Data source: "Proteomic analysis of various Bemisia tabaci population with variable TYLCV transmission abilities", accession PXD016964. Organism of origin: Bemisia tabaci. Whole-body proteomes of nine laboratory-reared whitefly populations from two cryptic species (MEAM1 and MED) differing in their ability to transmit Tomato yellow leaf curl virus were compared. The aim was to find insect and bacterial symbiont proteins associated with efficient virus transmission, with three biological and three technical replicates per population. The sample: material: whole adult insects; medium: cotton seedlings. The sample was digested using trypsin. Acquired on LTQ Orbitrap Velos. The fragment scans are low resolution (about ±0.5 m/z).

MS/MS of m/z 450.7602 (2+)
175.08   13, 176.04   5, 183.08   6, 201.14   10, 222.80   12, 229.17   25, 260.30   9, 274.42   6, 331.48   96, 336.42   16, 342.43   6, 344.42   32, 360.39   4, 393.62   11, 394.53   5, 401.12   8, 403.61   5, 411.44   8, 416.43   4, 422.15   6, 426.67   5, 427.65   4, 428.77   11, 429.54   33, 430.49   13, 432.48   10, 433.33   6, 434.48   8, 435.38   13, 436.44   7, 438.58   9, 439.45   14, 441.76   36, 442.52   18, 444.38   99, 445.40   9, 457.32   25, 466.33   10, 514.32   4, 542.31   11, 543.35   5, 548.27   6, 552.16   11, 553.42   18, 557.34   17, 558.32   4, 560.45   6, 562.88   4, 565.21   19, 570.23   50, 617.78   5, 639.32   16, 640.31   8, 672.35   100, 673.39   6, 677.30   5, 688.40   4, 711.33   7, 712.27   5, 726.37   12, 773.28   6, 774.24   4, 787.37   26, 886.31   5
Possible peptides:
* IDDLIGVR (0.99)
Modified residues: none
Monoisotopic mass: 899.5076 Da
Error: -2.0 ppm
Intensity explained: 57%
Cleavages seen: 6 of 7
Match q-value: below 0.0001
From protein: Dystonin (BEMITA_LOCUS4293, A0A9P0A7J0)
Order not fixed by the main ion series: G6-V7
Peaks accounted for:
ion	m/z
y1+	175.08
a2+	201.14
y4++	222.80
b2+	229.17
y3+	331.48
precursor-H2O++	441.76
y4+	444.38
y4+ isotope	445.40
b4+	457.32
a5+	542.31
b5-H2O+	552.16
y5+	557.34
y5+ isotope	558.32
b5+	570.23
y6+	672.35
y6+ isotope	673.39
b7+	726.37
y7+	787.37